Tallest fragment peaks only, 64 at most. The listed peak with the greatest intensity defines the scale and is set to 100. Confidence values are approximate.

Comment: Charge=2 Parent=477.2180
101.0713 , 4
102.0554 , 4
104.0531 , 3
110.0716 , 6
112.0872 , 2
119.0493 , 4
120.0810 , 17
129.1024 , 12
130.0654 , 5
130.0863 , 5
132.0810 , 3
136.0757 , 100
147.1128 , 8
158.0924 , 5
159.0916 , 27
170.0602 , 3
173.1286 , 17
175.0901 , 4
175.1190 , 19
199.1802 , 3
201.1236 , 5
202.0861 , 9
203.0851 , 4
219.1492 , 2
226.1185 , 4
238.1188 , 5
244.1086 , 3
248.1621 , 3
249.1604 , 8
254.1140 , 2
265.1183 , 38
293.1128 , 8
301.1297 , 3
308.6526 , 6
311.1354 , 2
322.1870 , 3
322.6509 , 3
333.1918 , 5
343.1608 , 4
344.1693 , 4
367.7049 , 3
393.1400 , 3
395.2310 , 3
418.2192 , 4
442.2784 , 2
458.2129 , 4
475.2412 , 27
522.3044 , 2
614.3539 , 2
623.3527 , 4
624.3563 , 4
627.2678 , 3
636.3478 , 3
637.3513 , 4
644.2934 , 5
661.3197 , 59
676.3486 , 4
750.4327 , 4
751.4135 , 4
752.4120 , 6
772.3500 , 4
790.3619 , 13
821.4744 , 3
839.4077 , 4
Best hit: YEWGGWR (confidence 99%)
Explained intensity: 61%
Measured neutral mass: 952.421 Da
Order taken from the database: G5-W6
Fragment ions:
mz,ion
175.1190,y1
418.2192,y3
475.2412,y4
661.3197,y5
790.3619,y6
293.1128,b2
158.0924,y1-NH3
344.1693,y2-NH3
458.2129,y4-NH3
644.2934,y5-NH3
322.6509,y5-NH3(2+)
772.3500,y6-H2O
265.1183,a2
244.1086,int(WG)
301.1297,int(WGG)
102.0554,imm E
112.0872,imm R-NH3
136.0757,imm Y
159.0916,imm W

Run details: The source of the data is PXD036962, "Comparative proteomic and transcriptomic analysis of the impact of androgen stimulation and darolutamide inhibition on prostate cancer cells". The sample was obtained from Homo sapiens. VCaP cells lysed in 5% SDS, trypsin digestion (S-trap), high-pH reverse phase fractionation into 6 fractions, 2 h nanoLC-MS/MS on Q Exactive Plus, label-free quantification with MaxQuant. The protein sample was treated with trypsin for digestion. Acquired on Q Exactive Plus with HCD.